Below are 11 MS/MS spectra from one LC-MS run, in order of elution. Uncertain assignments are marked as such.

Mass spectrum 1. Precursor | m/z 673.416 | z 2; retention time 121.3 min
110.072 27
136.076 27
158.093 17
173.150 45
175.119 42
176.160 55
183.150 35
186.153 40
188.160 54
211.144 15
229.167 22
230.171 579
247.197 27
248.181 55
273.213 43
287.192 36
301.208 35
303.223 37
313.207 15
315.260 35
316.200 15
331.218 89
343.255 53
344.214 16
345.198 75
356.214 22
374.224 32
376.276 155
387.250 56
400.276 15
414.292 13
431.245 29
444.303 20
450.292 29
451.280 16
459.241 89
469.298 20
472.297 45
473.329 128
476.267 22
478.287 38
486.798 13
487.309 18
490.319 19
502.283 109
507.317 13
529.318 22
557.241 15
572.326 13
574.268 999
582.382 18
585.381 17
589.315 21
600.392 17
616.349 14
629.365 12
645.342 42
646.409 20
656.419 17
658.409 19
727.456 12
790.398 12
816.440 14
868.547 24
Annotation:
- cleaved tag, 230.171
- a1, 303.223
- b1, 331.218
- y1, 376.276
- a2, 450.292
- y2, 473.329
- b2, 478.287
- y5, 658.409
- y7, 868.547
Proposed sequence: [TMT6plex]-TFPLGGAPK[TMT6plex]
Confidence: moderate, 65%

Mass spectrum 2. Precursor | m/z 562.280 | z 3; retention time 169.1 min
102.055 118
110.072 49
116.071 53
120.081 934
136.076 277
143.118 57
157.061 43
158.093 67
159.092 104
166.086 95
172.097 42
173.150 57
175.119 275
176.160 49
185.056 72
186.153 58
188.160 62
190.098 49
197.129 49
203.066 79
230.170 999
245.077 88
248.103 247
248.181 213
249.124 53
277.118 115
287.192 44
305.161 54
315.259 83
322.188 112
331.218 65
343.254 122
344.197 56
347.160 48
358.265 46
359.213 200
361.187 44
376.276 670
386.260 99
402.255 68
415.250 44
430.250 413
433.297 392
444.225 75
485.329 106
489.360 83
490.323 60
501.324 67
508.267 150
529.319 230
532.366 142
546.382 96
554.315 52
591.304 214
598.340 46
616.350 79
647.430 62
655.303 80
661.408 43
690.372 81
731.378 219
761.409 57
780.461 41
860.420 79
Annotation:
- immonium E, 102.055
- immonium F, 120.081
- y1-NH3, 158.093
- immonium W, 159.092
- y1, 175.119
- cleaved tag, 230.170
- y2-NH3, 305.161
- y2, 322.188
- a1, 331.218
- b1, 359.213
- a2, 402.255
- b2, 430.250
- a3, 501.324
- y3, 508.267
- b3, 529.319
- y4-CH4SO, 591.304
- b4-H2O, 598.340
- b4, 616.350
- y4, 655.303
- y5-CH4SO, 690.372
- b5, 731.378
- y6-CH4SO, 761.409
- b6, 860.420
Proposed sequence: [TMT6plex]-EAVSDEAVM[Oxidation]WFR
Confidence: very strong, 99%
Mods: a TMT 6/10/11-plex tag on the N-terminus and oxidation on M9 | Share of listed intensity explained: 53% | Protein match: Light harvesting protein (Lhcf59, R1BTM8) | Taxon: Emiliania huxleyi | Residues whose order the peaks leave open: A7-V8

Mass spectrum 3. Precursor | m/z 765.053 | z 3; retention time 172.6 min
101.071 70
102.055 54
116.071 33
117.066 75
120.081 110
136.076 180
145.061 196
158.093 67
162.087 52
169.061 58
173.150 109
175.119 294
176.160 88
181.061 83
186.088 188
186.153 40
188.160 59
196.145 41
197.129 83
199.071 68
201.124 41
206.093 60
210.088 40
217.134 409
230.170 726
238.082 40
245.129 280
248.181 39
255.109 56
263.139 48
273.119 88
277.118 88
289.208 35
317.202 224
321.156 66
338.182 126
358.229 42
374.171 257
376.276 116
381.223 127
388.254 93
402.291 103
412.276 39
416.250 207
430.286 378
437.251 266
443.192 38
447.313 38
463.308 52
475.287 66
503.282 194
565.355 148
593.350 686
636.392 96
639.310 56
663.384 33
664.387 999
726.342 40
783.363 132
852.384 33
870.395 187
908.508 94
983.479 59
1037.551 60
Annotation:
- immonium Q, 101.071
- immonium E, 102.055
- internal SG-CO, 117.066
- immonium F, 120.081
- immonium Y, 136.076
- internal SG, 145.061
- y1-NH3, 158.093
- y1, 175.119
- internal GQ, 186.088
- internal LS, 201.124
- internal PF-CO, 217.134
- cleaved tag, 230.170
- internal PF, 245.129
- internal SGQ-H2O, 255.109
- internal VY, 263.139
- internal SGQ, 273.119
- internal FE, 277.118
- a1, 289.208
- b1, 317.202
- y2-NH3, 321.156
- y2, 338.182
- internal PFE, 374.171
- a2, 402.291
- b2-H2O, 412.276
- b2, 430.286
- y3, 437.251
- a3, 565.355
- b3, 593.350
- a4, 636.392
- y5, 639.310
- b4, 664.387
- y6, 726.342
- y7, 783.363
- y8-H2O, 852.384
- y8, 870.395
- b6, 908.508
- y9, 983.479
- b7, 1037.551
Proposed sequence: [TMT6plex]-SLYAPFESGQLSGSSDVYR at M+1
Confidence: very strong, 99%
Mods: a TMT 6/10/11-plex tag on the N-terminus | Share of listed intensity explained: 79% | Residues whose order the peaks leave open: P5-F6, S8-Q10, S15-D16

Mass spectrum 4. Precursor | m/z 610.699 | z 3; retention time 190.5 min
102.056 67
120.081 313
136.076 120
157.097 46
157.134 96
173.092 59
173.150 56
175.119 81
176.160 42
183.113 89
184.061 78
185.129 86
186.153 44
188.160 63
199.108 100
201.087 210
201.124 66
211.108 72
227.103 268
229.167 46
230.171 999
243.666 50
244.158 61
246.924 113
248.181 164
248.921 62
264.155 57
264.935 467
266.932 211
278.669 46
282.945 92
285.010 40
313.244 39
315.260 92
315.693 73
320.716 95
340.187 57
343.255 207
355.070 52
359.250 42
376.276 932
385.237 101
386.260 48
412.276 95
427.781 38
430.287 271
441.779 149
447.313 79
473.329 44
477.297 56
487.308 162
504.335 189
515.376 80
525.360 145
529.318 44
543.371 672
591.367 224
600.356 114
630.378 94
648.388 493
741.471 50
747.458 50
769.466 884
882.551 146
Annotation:
- immonium E, 102.056
- internal VG, 157.097
- internal LA-CO, 157.134
- internal AE-CO, 173.092
- internal SL-H2O, 183.113
- internal LA, 185.129
- internal PE-CO, 199.108
- internal AE, 201.087
- internal SL, 201.124
- internal PE, 227.103
- cleaved tag, 230.171
- y2-NH3²⁺, 244.158
- a1, 315.260
- y4-H2O²⁺, 315.693
- internal LPE, 340.187
- b1, 343.255
- y1-NH3, 359.250
- y1, 376.276
- b2-H2O, 412.276
- b2, 430.287
- y2-NH3, 487.308
- y2, 504.335
- a3, 515.376
- b3-H2O, 525.360
- b3, 543.371
- y3, 591.367
- y4-H2O, 630.378
- y4, 648.388
- a5, 741.471
- y5, 747.458
- b5, 769.466
- b6, 882.551
Proposed sequence: [TMT6plex]-LSLPELAEVGSQK[TMT6plex] at M+1
Confidence: very strong, 99%
Mods: a TMT 6/10/11-plex tag on the N-terminus and a TMT 6/10/11-plex tag on K13 | Share of listed intensity explained: 70% | Protein match: Cullin family profile domain-containing protein (EMIHUDRAFT_443003, R1DW98) | Taxon: Emiliania huxleyi | Residues whose order the peaks leave open: P4-E5, A7-E8

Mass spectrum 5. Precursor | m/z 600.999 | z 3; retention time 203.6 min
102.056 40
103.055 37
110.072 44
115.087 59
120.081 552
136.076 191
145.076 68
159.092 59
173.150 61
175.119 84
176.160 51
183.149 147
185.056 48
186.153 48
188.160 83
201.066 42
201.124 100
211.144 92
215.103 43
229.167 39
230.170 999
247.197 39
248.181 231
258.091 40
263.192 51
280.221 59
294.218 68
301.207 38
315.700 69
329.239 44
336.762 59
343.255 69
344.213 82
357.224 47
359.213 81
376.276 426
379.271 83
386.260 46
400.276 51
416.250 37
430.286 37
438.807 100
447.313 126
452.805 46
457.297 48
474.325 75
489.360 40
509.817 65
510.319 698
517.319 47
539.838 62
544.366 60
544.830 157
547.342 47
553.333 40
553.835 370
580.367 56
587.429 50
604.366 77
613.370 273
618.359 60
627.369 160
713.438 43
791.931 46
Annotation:
- immonium F, 120.081
- y2-H2O, 201.124
- cleaved tag, 230.170
- b1²⁺, 294.218
- b3²⁺, 379.271
- b4²⁺, 452.805
- b5²⁺, 510.319
- b6-H2O²⁺, 544.830
- b6²⁺, 553.835
- b1, 587.429
- b7-H2O²⁺, 618.359
- b7²⁺, 627.369
- b10²⁺, 791.931
Proposed sequence: [TMT6plex]-K[TMT6plex]IGFDSFVDDLS
Confidence: very strong, 99%
Mods: a TMT 6/10/11-plex tag on the N-terminus and a TMT 6/10/11-plex tag on K1 | Share of listed intensity explained: 46% | Residues whose order the peaks leave open: I2-G3, V8-D10, L11-S12

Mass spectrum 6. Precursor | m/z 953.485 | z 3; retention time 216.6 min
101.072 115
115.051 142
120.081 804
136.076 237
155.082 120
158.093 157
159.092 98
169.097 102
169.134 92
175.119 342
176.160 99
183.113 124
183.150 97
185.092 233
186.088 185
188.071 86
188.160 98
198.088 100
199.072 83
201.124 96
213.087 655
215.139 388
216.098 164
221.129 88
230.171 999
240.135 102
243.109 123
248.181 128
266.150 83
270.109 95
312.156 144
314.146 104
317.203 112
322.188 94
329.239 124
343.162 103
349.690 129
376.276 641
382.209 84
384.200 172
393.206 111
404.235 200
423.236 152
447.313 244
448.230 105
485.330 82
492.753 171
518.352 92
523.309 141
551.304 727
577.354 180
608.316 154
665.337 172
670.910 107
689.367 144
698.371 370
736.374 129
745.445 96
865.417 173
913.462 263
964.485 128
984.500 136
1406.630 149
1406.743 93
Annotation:
- immonium Q, 101.072
- immonium F, 120.081
- y1-NH3, 158.093
- y1, 175.119
- internal AGG, 186.088
- cleaved tag, 230.171
- internal GGQ, 243.109
- internal VPD, 312.156
- internal QAGG, 314.146
- b1, 317.203
- y2, 322.188
- internal GQVP, 382.209
- b2, 404.235
- y3, 423.236
- a3, 523.309
- b3, 551.304
- y6, 608.316
- y7, 665.337
- b4, 698.371
- y8, 736.374
- y9, 865.417
- b6, 913.462
- y10, 964.485
- b7, 984.500
Proposed sequence: [TMT6plex]-SSFFSQAGGQVPDVGSLVEAGGGATFR at M+1
Confidence: very strong, 99%
Mods: a TMT 6/10/11-plex tag on the N-terminus | Share of listed intensity explained: 49% | Residues whose order the peaks leave open: S5-Q6, G8-L17, G22-A24

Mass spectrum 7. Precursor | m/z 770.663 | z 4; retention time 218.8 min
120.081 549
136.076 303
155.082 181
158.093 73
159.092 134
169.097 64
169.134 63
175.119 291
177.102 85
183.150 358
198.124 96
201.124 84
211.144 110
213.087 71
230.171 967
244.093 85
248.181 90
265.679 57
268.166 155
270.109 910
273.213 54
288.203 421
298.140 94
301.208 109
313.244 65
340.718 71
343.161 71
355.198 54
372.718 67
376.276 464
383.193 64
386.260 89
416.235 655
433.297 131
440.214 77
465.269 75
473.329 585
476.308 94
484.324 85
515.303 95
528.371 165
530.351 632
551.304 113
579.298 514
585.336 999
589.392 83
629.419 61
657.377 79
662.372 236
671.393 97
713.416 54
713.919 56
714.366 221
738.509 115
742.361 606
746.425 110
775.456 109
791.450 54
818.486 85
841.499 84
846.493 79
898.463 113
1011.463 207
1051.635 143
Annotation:
- immonium F, 120.081
- immonium Y, 136.076
- y1-NH3, 158.093
- y1, 175.119
- cleaved tag, 230.171
- internal PLG, 268.166
- internal PGD, 270.109
- a1, 273.213
- y2, 288.203
- internal PAE, 298.140
- b1, 301.208
- internal GDLG, 343.161
- internal PGDL, 383.193
- b2, 416.235
- internal PGDLG, 440.214
- internal GLK[TMT6plex], 528.371
- a3, 551.304
- b3, 579.298
- y5, 585.336
- internal K[TMT6plex]PTD, 671.393
- y11²⁺, 713.416
- y11²⁺ 13C, 713.919
- a4, 714.366
- internal PLGLK[TMT6plex], 738.509
- b4, 742.361
- y13²⁺, 818.486
- y8, 898.463
- b7, 1011.463
Proposed sequence: [TMT6plex]-ADYYPGDLGFDPLGLK[TMT6plex]PTDPAELR at M+1
Confidence: strong, 90%
Mods: a TMT 6/10/11-plex tag on the N-terminus and a TMT 6/10/11-plex tag on K16 | Share of listed intensity explained: 62% | Residues whose order the peaks leave open: P5-D7, L8-D11, P12-L13, G14-K16, P17-D19, P20-E22

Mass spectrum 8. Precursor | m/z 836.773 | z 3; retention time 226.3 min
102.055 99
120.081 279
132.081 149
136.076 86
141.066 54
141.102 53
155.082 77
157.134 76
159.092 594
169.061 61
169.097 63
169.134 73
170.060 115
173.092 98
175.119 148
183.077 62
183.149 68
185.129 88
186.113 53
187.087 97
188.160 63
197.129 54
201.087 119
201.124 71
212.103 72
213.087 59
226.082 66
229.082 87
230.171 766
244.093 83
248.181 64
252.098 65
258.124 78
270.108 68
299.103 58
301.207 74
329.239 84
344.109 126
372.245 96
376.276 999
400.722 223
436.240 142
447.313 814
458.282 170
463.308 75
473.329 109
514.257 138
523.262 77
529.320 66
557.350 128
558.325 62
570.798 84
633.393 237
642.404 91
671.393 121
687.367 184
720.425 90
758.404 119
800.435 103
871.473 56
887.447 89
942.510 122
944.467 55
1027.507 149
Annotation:
- immonium E, 102.055
- immonium W, 159.092
- cleaved tag, 230.171
- b1, 301.207
- b2, 372.245
- y1, 376.276
- y2, 447.313
- b3, 558.325
- y3, 633.393
- b4, 687.367
- y4, 720.425
- b5, 758.404
- b6, 887.447
- b7, 944.467
- b8-H2O, 1027.507
Proposed sequence: [TMT6plex]-AAWEAEGTLAAWEATSWAK[TMT6plex] at M+1
Confidence: very strong, 99%
Mods: a TMT 6/10/11-plex tag on the N-terminus and a TMT 6/10/11-plex tag on K19 | Share of listed intensity explained: 49% | Protein match: Large ribosomal subunit protein eL14 domain-containing protein (EMIHUDRAFT_441392, R1DEL6) | Taxon: Emiliania huxleyi | Residues whose order the peaks leave open: T8-T15

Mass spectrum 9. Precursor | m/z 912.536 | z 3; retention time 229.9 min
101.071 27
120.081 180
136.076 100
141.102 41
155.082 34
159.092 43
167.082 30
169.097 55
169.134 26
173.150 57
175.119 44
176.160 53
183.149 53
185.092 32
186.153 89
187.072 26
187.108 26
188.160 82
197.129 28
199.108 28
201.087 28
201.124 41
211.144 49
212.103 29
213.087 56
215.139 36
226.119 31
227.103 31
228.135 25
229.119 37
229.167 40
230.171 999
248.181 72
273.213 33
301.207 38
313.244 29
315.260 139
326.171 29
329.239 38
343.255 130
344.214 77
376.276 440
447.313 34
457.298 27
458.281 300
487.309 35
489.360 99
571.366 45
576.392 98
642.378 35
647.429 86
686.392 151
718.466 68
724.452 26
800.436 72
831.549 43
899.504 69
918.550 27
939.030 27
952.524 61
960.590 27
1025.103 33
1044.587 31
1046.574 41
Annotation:
- immonium F, 120.081
- internal SI, 201.124
- internal DL, 229.119
- cleaved tag, 230.171
- a1, 315.260
- b1, 343.255
- y1, 376.276
- b2, 458.281
- internal EK[TMT6plex], 487.309
- y2, 489.360
- b3, 571.366
- y3, 576.392
- y4, 647.429
- b4, 686.392
- y5, 718.466
- b5, 800.436
- y6, 831.549
- b6, 899.504
- y12²⁺, 918.550
- b12²⁺, 952.524
- y7, 960.590
- y14²⁺, 1025.103
- b14²⁺, 1044.587
- b7, 1046.574
Proposed sequence: [TMT6plex]-IDLDNVFLEK[TMT6plex]EEIAASIK[TMT6plex] at M+1
Confidence: very strong, 99%
Mods: a TMT 6/10/11-plex tag on the N-terminus, a TMT 6/10/11-plex tag on K10 and a TMT 6/10/11-plex tag on K18 | Share of listed intensity explained: 66% | Residues whose order the peaks leave open: L8-E11

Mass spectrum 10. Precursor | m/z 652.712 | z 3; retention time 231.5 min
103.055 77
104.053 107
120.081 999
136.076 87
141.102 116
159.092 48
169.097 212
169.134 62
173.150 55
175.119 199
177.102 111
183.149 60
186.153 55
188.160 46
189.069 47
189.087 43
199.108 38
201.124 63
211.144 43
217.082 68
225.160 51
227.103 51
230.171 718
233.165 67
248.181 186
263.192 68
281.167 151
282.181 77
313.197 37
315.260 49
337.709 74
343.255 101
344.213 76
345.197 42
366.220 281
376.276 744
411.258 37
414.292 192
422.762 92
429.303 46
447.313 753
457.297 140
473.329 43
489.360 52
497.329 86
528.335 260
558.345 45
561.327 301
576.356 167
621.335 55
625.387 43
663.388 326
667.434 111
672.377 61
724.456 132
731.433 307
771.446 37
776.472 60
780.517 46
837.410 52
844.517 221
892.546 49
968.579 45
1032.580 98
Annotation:
- immonium M, 104.053
- immonium F, 120.081
- internal MG, 189.069
- internal SE-CO, 189.087
- internal LS, 201.124
- internal SE, 217.082
- cleaved tag, 230.171
- a1, 315.260
- b1, 343.255
- y1, 376.276
- b2, 414.292
- y2-H2O, 429.303
- y2, 447.313
- b3-CH4SO, 497.329
- y3-H2O, 558.345
- b3, 561.327
- y3, 576.356
- y4, 663.388
- b5-CH4SO, 667.434
- b5, 731.433
- y5, 776.472
- b6-CH4SO, 780.517
- b6, 844.517
- b8-CH4SO, 968.579
- b8, 1032.580
Proposed sequence: [TMT6plex]-LAM[Oxidation]IGLMGFLSEAK[TMT6plex] at M+1
Confidence: very strong, 99%
Mods: a TMT 6/10/11-plex tag on the N-terminus, oxidation on M3 and a TMT 6/10/11-plex tag on K14 | Share of listed intensity explained: 63% | Protein match: Light harvesting protein (Lhcf15_1, R1CMT6) | Taxon: Emiliania huxleyi | Residues whose order the peaks leave open: I4-G5, M7-G8

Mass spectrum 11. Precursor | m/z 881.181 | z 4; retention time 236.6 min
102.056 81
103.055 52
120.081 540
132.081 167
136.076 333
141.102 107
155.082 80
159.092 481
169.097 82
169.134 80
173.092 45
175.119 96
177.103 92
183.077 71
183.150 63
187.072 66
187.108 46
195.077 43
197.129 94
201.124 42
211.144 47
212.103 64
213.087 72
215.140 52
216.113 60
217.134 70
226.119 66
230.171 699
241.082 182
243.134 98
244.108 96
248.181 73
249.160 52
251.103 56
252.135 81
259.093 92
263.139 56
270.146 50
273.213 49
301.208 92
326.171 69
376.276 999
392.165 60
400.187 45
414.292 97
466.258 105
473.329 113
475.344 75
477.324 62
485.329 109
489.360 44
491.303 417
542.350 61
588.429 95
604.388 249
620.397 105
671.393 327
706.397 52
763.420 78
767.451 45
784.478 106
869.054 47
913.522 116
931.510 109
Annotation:
- immonium E, 102.056
- immonium F, 120.081
- immonium Y, 136.076
- immonium W, 159.092
- internal GE, 187.072
- internal NP, 212.103
- internal EL-CO, 215.140
- internal GW-CO, 216.113
- cleaved tag, 230.171
- internal EE-H2O, 241.082
- internal EL, 243.134
- internal GW, 244.108
- internal EE, 259.093
- a1, 273.213
- b1, 301.208
- y1, 376.276
- internal PFM[Oxidation], 392.165
- b2, 414.292
- b3, 485.329
- y2, 491.303
- b4, 542.350
- y3, 604.388
- b5, 671.393
- y4, 767.451
- b6, 784.478
- b7, 913.522
Proposed sequence: [TMT6plex]-ALAGELEEEGFENPFM[Oxidation]SEVGWADYLDK[TMT6plex] at M+1
Confidence: moderate, 80%
Other contenders: [TMT6plex]-ALAGELEEEGFENPFMSEVGW[Oxidation]ADYLDK[TMT6plex] at M+1, very weak, 5%
Positional isomers that this scan does not fully resolve.

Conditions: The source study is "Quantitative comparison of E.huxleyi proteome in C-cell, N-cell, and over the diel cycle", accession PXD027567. The sample analysed here came from Emiliania huxleyi. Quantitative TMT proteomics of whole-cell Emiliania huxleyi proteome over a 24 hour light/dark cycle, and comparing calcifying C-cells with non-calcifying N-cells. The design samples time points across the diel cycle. Cells sonicated in SDS buffer, FASP/on-filter tryptic digest, TMT labelling, C18 desalting; nanoLC (EASY-nLC 1000, C18, 4 h gradient) on Q Exactive HF. The peptides come from proteins digested with trypsin. For these measurements the instrument was Q Exactive HF and fragmentation was done by HCD.